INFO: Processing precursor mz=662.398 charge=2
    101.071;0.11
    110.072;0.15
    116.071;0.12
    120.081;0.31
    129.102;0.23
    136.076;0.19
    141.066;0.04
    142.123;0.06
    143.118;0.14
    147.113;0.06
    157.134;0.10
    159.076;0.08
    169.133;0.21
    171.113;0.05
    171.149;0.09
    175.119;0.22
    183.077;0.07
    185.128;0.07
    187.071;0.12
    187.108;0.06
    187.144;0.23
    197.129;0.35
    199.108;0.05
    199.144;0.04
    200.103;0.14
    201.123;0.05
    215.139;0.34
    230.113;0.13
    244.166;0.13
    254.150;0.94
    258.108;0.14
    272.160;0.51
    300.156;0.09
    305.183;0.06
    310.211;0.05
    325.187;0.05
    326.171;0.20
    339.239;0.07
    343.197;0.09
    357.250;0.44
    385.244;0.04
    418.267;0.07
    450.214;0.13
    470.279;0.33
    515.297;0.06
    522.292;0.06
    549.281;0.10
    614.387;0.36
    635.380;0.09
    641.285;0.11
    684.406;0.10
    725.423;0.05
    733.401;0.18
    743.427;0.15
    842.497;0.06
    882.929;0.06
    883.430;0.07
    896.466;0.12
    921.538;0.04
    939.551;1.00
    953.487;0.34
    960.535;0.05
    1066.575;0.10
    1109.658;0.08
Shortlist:
- LTGLPVEPVLSAK - 99%
Modifications: none; Elemental formula: C61H106N14O18; Share of listed intensity explained: 60%; Backbone bonds with an ion: 9 of 12; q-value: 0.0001; Protein's organism: Myxococcus xanthus
Assignments: 129.102: y1-18, 141.066: TG-18 internal, 143.118: GL-28 internal, 147.113: y1, 159.076: TG internal, 171.113: GL internal, 187.144: a2, 197.129: b2-18, 201.123: y2-17, 215.139: b2, 244.166: a3, 254.150: b3-18, 272.160: b3, 305.183: y3, 310.211: LPV internal, 326.171: PVE internal, 357.250: a4, 385.244: b4, 418.267: y4, 470.279: y9^2+, 522.292: PVEPV internal, 614.387: y6, 635.380: PVEPVL internal, 725.423: y7-18, 743.427: y7, 842.497: y8, 921.538: y9-18, 939.551: y9, 1109.658: y11

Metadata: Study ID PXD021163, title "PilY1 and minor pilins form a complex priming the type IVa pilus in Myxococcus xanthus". The biological material was derived from Myxococcus xanthus DK 1622. Conditions of this sample: strain: DK1622 derivative. Proteolysis: trypsin. Run on Q Exactive.